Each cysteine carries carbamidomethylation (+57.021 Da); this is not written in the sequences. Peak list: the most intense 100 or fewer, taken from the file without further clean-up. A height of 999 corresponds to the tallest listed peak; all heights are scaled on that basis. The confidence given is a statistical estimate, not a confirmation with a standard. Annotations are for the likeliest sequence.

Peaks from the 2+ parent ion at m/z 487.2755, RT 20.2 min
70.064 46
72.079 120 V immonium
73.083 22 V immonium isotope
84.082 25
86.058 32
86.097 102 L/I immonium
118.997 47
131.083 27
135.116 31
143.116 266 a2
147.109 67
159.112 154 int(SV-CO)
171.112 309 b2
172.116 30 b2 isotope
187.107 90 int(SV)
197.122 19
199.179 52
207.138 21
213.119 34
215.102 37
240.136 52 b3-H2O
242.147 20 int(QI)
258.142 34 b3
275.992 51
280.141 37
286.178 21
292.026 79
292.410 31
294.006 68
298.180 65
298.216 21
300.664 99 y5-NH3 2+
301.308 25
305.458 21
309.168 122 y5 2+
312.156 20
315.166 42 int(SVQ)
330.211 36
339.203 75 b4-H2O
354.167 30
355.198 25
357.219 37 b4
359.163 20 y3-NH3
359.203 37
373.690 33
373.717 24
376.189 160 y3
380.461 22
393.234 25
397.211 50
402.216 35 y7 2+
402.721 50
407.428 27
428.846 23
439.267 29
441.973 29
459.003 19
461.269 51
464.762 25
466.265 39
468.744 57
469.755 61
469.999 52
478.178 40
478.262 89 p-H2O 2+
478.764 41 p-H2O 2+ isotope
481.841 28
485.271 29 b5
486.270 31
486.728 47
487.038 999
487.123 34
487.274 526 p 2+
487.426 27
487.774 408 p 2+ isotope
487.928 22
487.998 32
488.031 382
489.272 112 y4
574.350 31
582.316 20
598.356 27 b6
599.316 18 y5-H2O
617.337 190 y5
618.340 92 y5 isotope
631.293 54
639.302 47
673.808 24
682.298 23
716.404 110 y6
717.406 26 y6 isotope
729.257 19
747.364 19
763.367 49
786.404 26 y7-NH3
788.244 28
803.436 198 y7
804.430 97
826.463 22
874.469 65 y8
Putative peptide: VASVQISNR 0.99
Mods: none
Calculated mass: 972.5352 Da
Share of listed intensity explained: 50%
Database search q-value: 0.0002
Protein: Heat shock protein 90 (L484_020019, W9SBQ7)
Position in protein: 645-653
Precursor neutral mass: 972.536 Da
Stretches of unproven order: S7-R9

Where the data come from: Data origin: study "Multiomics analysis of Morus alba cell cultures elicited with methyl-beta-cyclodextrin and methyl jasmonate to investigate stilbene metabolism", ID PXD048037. Species of origin: Morus alba. Sample conditions: material: suspension culture cells; extract: total protein, phenol extraction, tryptic digest. The enzyme used for digestion was trypsin. The mass spectrometer used was 6550 iFunnel Q-TOF LC/MS, with CID as the fragmentation method.